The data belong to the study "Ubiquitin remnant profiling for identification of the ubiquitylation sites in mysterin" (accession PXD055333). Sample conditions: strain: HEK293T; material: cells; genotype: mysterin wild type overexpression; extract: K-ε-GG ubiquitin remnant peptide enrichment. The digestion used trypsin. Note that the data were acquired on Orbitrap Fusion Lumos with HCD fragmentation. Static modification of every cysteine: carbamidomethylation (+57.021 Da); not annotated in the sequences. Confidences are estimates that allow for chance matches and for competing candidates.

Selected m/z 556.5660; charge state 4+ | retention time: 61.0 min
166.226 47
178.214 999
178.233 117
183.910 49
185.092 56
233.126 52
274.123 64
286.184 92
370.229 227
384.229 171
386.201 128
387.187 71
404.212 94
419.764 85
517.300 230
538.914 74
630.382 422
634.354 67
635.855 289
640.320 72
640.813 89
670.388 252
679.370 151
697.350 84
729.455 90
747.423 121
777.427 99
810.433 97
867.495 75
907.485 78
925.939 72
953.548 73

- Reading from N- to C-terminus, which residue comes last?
  That is lysine (K).

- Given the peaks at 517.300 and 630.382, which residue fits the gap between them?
  Here the gap is 113.082, a match for leucine or isoleucine (L/I) with its residue mass of 113.084.

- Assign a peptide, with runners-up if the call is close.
  APLKPYPVSPSDK[GG]VLIQEK
Estimated probability: 99%

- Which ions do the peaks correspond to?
  internal SP: 185.092
b7 2+: 384.229
y3-H2O: 386.201
y3-NH3: 387.187
y3: 404.212
y4: 517.300
y5: 630.382
y10 2+: 635.855
b6: 670.388
y11 2+: 679.370
y6: 729.455
y13 2+: 777.427
y15 2+: 907.485
b9: 953.548